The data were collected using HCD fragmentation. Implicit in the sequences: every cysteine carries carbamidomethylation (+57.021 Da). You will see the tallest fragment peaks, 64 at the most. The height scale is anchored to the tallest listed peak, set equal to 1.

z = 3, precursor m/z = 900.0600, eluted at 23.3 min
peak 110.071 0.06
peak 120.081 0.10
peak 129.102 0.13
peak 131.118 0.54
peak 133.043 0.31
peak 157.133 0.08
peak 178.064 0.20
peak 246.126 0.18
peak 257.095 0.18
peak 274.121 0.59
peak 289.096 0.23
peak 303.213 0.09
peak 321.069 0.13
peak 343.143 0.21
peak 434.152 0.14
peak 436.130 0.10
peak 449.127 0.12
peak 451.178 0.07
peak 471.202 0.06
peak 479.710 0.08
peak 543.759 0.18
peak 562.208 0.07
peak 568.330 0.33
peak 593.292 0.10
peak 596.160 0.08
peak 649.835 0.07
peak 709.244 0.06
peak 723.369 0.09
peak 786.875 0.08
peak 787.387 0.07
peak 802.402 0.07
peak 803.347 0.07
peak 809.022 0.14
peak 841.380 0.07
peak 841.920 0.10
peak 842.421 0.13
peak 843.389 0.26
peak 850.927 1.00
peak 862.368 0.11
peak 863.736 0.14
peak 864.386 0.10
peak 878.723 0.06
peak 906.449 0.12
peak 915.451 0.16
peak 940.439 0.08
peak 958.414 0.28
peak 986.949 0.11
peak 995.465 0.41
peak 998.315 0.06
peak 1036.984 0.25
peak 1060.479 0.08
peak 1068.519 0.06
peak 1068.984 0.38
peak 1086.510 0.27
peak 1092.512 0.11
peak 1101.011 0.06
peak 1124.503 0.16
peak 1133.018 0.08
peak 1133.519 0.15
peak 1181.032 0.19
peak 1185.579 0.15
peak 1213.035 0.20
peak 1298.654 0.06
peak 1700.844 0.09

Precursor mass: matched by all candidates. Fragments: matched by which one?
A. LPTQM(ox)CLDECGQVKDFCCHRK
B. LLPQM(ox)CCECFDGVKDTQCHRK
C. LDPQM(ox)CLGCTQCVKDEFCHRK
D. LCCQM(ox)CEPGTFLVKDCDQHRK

Answer: D
Ion matches (b and y): 2 for A, 1 for B, 1 for C and 25 for D.

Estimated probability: 99%
Annotated peaks: 850.93 (y14 2+), 274.12 (b2), 995.47 (y16 2+), 1068.98 (y17 2+), 568.33 (y4), 133.04 (imm(C(cam))), 958.41 (y7), 1086.51 (y8), 843.39 (y6), 1036.98 (y17-CH4SO 2+), 289.10 (int CQ), 1213.04 (y19 2+), 1181.03 (y19-CH4SO 2+), 246.13 (a2), 543.76 (y8 2+), 915.45 (y15 2+), 1124.50 (y18-NH3 2+), 1133.52 (y18 2+ M+1), 1185.58 (y9), 809.02 (y19 3+), 434.15 (b3), 321.07 (int CC), 129.10 (y1-H2O), 842.42 (y14-NH3 2+), 906.45 (y15-H2O 2+), 449.13 (int CCQ), 862.37 (b14-NH3 2+), 986.95 (y16-NH3 2+), 593.29 (y9 2+), 436.13 (int CQM(ox)), 120.08 (imm(F)), 841.92 (y14-H2O 2+), 1700.84 (y14), 723.37 (y11 2+), 303.21 (y2), 1133.02 (y18 2+), 596.16 (int CCQM(ox)), 1060.48 (y17-NH3 2+), 479.71 (y7 2+), 802.40 (y13 2+), 562.21 (b4), 649.84 (y10 2+), 709.24 (b5), 998.32 (b7), 878.72 (parent-CH4SO 3+), 1101.01 (y18-CH4SO 2+), 110.07 (imm(H)), 1298.65 (y10), 471.20 (y7-NH3 2+)